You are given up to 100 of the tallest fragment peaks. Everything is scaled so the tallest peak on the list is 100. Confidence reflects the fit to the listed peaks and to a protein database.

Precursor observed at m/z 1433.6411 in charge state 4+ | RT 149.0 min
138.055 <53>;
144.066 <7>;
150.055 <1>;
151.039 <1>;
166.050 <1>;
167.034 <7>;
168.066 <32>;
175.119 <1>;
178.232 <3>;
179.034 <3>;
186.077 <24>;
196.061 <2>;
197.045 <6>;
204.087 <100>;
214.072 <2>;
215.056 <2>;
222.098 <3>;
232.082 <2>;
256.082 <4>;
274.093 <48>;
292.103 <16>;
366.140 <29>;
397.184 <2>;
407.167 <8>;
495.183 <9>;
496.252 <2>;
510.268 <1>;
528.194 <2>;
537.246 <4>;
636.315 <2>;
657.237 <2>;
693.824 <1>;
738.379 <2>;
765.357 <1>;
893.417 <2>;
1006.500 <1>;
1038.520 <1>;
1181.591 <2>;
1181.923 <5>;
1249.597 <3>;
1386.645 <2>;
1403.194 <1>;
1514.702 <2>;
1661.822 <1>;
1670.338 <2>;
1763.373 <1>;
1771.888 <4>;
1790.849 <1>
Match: VPNNALEGLENLTALYLQHNEIQEVGSSMR with an N-glycan of about 2392 Da, composition not settled
Confidence: 90%
Could also be: none found
Precursor neutral mass: 5730.535 Da
Fragment matches: HexNAc fragment 138.055; HexNAc fragment 144.066; HexNAc-2H2O 168.066; y1 175.119; HexNAc-H2O 186.077; HexNAc 204.087; NeuAc-H2O 274.093; NeuAc 292.103; HexHexNAc 366.140; internal PNNA 397.184; b5 496.252; internal PNNAL 510.268; Hex2HexNAc 528.194; y5 537.246; y6 636.315; HexHexNAcNeuAc 657.237; y12++ 693.824; b7 738.379; y7 765.357; y8 893.417; y9 1006.500; y18++ 1038.520; Y1+++ 1181.591; Y1+++ isotope 1181.923; y11 1249.597; y12 1386.645; y13 1514.702; Y0++ 1670.338; Y1++ 1771.888; y15 1790.849

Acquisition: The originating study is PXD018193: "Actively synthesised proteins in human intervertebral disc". This one is from Homo sapiens. The sample: material: annulus fibrosus; clinical group: adolescent idiopathic scoliosis (young, non-degenerated); treatment: ex vivo explant culture with heavy arginine and lysine in hypoxia (1% oxygen); time: 7 days; medium: arginine- and lysine-free alpha-MEM with 10% dialysed FBS, Arg6 and Lys4. Digested with trypsin. The peptide ions were fragmented by HCD; the mass spectrometer was Orbitrap Fusion Lumos.